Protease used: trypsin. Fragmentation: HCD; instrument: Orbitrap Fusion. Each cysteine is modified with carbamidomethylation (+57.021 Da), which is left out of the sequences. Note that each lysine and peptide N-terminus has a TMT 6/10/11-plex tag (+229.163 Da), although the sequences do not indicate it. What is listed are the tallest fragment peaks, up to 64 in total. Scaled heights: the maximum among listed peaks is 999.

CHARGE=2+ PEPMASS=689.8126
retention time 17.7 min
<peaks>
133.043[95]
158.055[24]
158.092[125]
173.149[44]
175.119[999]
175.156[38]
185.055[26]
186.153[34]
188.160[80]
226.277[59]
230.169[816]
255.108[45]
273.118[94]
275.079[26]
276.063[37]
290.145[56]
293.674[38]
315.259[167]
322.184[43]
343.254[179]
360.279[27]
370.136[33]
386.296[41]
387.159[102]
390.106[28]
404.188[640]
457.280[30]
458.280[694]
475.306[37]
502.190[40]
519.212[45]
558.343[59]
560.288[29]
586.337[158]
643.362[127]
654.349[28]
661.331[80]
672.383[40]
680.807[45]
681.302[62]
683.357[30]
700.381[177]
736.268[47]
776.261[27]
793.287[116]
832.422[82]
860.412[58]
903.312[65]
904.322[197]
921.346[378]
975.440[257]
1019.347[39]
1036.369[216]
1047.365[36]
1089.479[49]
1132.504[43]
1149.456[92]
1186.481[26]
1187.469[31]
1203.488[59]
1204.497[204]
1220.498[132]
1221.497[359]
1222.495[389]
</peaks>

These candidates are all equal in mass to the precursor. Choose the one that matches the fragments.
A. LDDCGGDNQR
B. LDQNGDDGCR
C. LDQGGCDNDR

Best fit: C
Looking at matched b and y ions, we get 6 for A, 9 for B and 17 for C.

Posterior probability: 0.99
Identified fragments: 133.04 [C(cam) immonium]; 158.09 [y1-NH3]; 175.12 [y1]; 230.17 [tag ion]; 273.12 [y2-NH3]; 275.08 [int GGC]; 276.06 [int CD]; 290.15 [y2]; 315.26 [a1]; 343.25 [b1]; 387.16 [y3-NH3]; 390.11 [int CDN]; 404.19 [y3]; 458.28 [b2]; 502.19 [y4-NH3]; 519.21 [y4]; 558.34 [a3]; 586.34 [b3]; 643.36 [b4]; 672.38 [a5]; 680.81 [p-H2O++]; 681.30 [p-NH3++]; 683.36 [b5-NH3]; 700.38 [b5]; 736.27 [y6]; 776.26 [y7-NH3]; 793.29 [y7]; 832.42 [a6]; 860.41 [b6]; 904.32 [y8-NH3]; 921.35 [y8]; 975.44 [b7]; 1019.35 [y9-NH3]; 1036.37 [y9]; 1089.48 [b8]; 1204.50 [b9]